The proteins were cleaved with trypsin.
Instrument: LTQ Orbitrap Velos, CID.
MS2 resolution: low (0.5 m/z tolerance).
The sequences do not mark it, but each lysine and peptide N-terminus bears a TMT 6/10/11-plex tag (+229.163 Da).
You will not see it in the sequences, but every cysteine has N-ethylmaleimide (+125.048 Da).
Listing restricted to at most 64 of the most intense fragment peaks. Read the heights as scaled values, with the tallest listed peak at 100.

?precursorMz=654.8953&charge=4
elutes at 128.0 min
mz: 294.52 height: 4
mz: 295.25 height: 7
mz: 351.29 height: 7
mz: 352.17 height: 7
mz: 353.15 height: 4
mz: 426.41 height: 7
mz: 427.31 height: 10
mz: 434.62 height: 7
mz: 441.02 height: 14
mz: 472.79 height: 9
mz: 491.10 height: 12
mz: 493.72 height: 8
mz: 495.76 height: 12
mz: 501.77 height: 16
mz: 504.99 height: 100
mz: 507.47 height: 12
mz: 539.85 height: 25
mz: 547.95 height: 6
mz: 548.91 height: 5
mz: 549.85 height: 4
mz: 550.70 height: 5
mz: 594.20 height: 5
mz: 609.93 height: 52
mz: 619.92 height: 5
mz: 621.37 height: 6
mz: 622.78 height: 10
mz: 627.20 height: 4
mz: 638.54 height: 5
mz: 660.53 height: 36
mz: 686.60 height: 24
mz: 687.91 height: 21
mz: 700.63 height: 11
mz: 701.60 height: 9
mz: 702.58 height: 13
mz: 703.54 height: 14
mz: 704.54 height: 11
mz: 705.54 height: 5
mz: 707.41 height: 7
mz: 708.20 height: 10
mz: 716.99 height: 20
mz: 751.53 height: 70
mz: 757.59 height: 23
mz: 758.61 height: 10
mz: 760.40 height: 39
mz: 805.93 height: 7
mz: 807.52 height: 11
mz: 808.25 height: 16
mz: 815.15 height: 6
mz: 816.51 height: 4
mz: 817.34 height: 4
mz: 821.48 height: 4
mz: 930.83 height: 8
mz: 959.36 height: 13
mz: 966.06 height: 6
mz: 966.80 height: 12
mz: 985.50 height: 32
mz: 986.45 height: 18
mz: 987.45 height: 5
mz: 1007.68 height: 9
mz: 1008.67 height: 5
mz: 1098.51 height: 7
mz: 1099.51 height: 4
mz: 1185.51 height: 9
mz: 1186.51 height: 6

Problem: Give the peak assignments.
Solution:
426.41  y3
686.60  y5
757.59  y6
985.50  y7
1098.51  y8
1185.51  y9
959.36  y16 2+
1007.68  b5
760.40  b10 2+
930.83  b12 2+
295.25  y2-NH3
700.63  b2 or y11 2+
758.61  y6 isotope
986.45  y7 isotope
1008.67  b5 isotope
1099.51  y8 isotope
1186.51  y9 isotope

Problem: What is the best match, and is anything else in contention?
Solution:
1) KLPPLPLTLSLCAFLNHR (near certain, 99%)

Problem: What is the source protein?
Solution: Mitochondrial import receptor subunit TOM40 homolog (Tomm40, Q9QYA2), residues 331 to 348.